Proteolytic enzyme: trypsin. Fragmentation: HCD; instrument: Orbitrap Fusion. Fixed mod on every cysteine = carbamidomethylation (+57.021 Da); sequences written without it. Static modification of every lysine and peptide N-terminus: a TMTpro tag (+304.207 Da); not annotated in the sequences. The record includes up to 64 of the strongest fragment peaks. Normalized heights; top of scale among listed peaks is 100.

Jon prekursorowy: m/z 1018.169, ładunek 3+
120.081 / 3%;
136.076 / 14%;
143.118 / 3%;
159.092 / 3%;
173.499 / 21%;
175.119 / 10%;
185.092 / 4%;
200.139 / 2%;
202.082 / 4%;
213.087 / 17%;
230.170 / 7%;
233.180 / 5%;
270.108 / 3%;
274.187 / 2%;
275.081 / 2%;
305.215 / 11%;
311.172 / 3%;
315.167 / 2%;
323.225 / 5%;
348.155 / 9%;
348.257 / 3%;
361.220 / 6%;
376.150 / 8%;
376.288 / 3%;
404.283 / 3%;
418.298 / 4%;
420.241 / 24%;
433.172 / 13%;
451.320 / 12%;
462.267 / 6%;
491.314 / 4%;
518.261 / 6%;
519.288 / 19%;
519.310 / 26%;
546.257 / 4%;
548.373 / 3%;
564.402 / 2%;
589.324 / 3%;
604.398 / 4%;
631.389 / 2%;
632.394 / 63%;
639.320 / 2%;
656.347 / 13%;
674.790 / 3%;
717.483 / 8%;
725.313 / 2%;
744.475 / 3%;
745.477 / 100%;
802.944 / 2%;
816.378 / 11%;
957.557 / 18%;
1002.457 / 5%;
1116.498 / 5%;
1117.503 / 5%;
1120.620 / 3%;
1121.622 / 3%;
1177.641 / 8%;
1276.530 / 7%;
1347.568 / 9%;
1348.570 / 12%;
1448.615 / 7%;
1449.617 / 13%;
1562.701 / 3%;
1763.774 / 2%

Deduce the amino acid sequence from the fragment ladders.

The 3+ precursor ion, m/z 1018.169, has neutral mass 3051.485 Da.

The y ladder begins at 19.018 (water plus a proton) and is read from the C-terminus:
y1 175.119: +156.101 = R
y2 274.187: +99.068 = V
y3 361.220: +87.033 = S
y4 462.267: +101.047 = T
y5 519.288: +57.021 = G
y6 656.347: +137.059 = H
y7 816.378: +160.031 = C(+57.02)
y8 1002.457: +186.079 = W
y9 1116.498: +114.041 = N
y10 1276.530: +160.032 = C(+57.02)
y11 1347.568: +71.038 = A
y12 1448.615: +101.047 = T
MH+ - last y ion: 1603.88 = a gap, not read here

From the N-terminus, the b series, with one proton (1.007) as its origin:
b1 420.241: +419.234 = D with the terminal +304.21
b2 519.310: +99.069 = V
b3 632.394: +113.084 = L/I
b4 745.477: +113.083 = L/I
b6 957.557: +212.080 = a gap, perhaps D + P
b7 1120.620: +163.063 = Y
b8 1177.641: +57.021 = G

Between the cleavages of b 1177.641 and y 1448.615, by the precursor mass: 427.24 = a gap, not read here

Together the steps give DVLL[212.080]YG[427.24]TACNWCHGTSVR, with each open stretch written as its mass. Leu and Ile weigh the same, so both are written L.

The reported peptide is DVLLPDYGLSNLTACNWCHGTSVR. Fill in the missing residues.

212.080 = PD (calculated 212.080)
427.24 = LSNL (calculated 427.243)
Its calculated mass is 3051.487 Da, and the precursor gives 3051.485.

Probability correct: 0.99
Fragment matches: {"745.477": "b4", "632.394": "b3", "519.310": "b2", "420.241": "b1", "519.288": "y5", "957.557": "b6", "213.087": "int PD", "136.076": "imm(Y)", "433.172": "int PDYG", "656.347": "y6", "1449.617": "y12 M+1", "1348.570": "y11 M+1", "305.215": "tag ion", "816.378": "y7", "175.119": "y1", "1347.568": "y11", "1177.641": "b8", "717.483": "a4", "376.150": "int PDY", "1448.615": "y12", "1276.530": "y10", "361.220": "y3", "462.267": "y4", "1002.457": "y8", "1117.503": "y9 M+1", "1116.498": "y9", "202.082": "int SN", "491.314": "a2", "185.092": "int PD-CO", "546.257": "int PDYGL", "604.398": "a3", "159.092": "imm(W)", "1121.622": "b7 M+1", "1120.620": "b7", "275.081": "int CN", "315.167": "int LSN", "274.187": "y2", "639.320": "y6-NH3"}